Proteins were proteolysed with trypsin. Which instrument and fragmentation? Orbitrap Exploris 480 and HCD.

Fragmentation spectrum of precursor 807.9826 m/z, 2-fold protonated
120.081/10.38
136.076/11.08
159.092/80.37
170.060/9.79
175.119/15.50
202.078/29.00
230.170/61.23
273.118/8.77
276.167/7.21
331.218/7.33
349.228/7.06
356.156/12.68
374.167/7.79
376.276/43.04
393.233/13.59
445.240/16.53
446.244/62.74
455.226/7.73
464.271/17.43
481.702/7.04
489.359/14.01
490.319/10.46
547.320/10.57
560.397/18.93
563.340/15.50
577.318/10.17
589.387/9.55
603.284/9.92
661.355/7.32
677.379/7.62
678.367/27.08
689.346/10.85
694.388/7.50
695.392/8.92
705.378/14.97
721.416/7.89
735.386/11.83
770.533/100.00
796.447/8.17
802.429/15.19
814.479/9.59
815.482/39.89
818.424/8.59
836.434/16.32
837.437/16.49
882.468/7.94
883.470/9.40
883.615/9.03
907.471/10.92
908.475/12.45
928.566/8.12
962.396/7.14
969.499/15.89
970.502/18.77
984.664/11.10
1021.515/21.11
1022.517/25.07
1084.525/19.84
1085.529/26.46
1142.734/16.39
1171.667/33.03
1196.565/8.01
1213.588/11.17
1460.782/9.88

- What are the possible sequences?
  TGNTVSATIPIALK[TMT6plex]
Assignment confidence: almost certain

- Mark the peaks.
  cleaved tag = 230.170, b3 = 273.118, b4-H2O = 356.156, b4 = 374.167, y1 = 376.276, b5-H2O = 455.226, y2 = 489.359, y3 = 560.397, y5 = 770.533, y6 = 883.615, y7 = 984.664, y9 = 1142.734

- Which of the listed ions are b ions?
  b3 and b4.

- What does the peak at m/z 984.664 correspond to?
  For m/z 984.664, the assignment is y7: the last 7 residues (TIPIALK), charge 1+.

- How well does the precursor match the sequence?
  Expected m/z 807.9850; deviation -3.0 ppm.

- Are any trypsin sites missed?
  None.